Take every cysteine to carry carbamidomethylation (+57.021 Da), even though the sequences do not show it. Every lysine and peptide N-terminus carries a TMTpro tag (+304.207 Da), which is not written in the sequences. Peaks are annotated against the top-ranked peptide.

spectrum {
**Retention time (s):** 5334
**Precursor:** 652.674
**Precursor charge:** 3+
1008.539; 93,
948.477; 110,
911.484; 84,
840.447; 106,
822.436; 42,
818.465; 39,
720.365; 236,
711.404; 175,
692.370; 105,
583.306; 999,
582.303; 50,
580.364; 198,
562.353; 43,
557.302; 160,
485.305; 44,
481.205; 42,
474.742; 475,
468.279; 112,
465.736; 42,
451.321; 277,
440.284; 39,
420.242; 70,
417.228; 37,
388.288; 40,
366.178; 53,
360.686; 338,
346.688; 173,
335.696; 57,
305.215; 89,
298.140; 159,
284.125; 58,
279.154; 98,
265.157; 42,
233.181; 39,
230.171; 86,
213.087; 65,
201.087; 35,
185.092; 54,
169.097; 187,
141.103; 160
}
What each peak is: 451.321 y1 | 580.364 y2 | 711.404 y3 | 840.447 y4 | 911.484 y5 | 1008.539 y6 | 468.279 b1 | 583.306 b2 | 720.365 b3 | 360.686 b3++ | 417.228 b4++ | 948.477 b5 | 474.742 b5++ | 562.353 y2-H2O | 822.436 y4-H2O | 465.736 b5-H2O++ | 440.284 a1 | 692.370 a3 | 141.103 int. PA-CO | 169.097 int. PA | 185.092 int. DP-CO | 201.087 int. AE | 213.087 int. DP | 284.125 int. DPA | 298.140 int. PAE | 366.178 int. DHL | 481.205 int. DHLD | 305.215 intact tag
Peptide: YDHLDPAEMEK
Certainty: 99%
Could also be: none
Chemical formula: C74[13C]14H136N16[15N]4O27S; Share of listed intensity explained: 83%; Bonds covered: 10 of 10; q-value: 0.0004; From protein: Heat shock 70 kDa protein 4L (Hspa4l, F7F2F3); Position in protein: 905-915

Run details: The material is from Rattus norvegicus. The sample: material: whole brain. The digestion used trypsin. Spectra from Orbitrap Fusion, fragmentation method HCD.